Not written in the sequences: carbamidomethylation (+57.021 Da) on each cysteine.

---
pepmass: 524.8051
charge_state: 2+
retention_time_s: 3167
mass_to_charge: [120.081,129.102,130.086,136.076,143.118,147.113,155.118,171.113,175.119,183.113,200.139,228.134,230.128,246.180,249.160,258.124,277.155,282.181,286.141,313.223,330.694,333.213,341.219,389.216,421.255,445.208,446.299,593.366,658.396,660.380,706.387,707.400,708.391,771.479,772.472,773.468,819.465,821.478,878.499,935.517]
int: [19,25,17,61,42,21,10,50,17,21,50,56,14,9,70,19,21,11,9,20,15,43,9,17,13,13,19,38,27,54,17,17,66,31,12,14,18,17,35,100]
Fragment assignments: {"y1": 147.113, "y2": 246.180, "y3": 333.213, "y4": 446.299, "y5": 593.366, "y6": 708.391, "y7": 821.478, "y8": 878.499, "y9": 935.517, "b2": 171.113, "b3": 228.134, "b4": 341.219, "y1-18": 129.102, "y1-17": 130.086, "a2": 143.118, "a3": 200.139, "a4": 313.223, "internal GLD": 286.141, "F immonium": 120.081}
Shortlist:
1) LGGLDFLSVK, probability 99%
Calculated monoisotopic mass: 1047.5964 Da
Bond coverage: 9 of 9
Organism: Homo sapiens
Measured neutral mass: 1047.596 Da

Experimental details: Derived from Homo sapiens. Fragmentation type: HCD.